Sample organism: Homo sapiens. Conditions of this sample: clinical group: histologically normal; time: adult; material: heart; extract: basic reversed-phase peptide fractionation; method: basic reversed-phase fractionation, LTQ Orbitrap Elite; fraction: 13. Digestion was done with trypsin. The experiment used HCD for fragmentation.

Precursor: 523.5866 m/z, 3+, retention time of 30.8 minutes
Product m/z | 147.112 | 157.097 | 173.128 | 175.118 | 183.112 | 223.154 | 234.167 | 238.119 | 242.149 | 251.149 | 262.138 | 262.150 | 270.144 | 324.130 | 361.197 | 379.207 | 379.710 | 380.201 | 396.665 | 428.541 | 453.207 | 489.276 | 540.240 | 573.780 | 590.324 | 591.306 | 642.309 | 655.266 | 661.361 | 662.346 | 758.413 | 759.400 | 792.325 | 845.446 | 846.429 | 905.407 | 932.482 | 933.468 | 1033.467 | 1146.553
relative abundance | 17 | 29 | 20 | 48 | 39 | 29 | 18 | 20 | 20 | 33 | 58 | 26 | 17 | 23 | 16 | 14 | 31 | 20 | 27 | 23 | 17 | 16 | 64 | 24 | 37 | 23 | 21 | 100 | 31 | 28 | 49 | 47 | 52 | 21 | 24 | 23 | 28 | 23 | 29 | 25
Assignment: VGQ[+0.9840]HLQLHDSYDR 85%; or VGQHLQLHDSYDR isolated at M+1 15%
The 1 Da shift has two readings: isotope or deamidation.
Modifications: deamidation on Q3
Elemental formula: C67H101N21O23
Calculated mass: 1567.7379 Da
Error: +0.0 ppm
Explained intensity: 50%
From protein: Myosin-binding protein C, cardiac-type (MYBPC3, Q14896)
Species: Homo sapiens
Order not shown by the fragments: V1-G2, Y11-D12
Assigned peaks, taking the likeliest candidate: y5 = 655.266 | y4 = 540.240 | y6 = 792.325 | y1 = 175.118 | int(HL) = 251.149 | y8 = 1033.467 | int(HL-CO) = 223.154 | b2 = 157.097 | y6 2+ = 396.665 | y9 = 1146.553 | y9 2+ = 573.780 | int(GQ[+0.9840]H) = 324.130 | y10 3+ = 428.541 | y7 = 905.407 | y10 2+ = 642.309 | int(LQ) = 242.149 | y3 = 453.207 | int(HLQ) = 379.207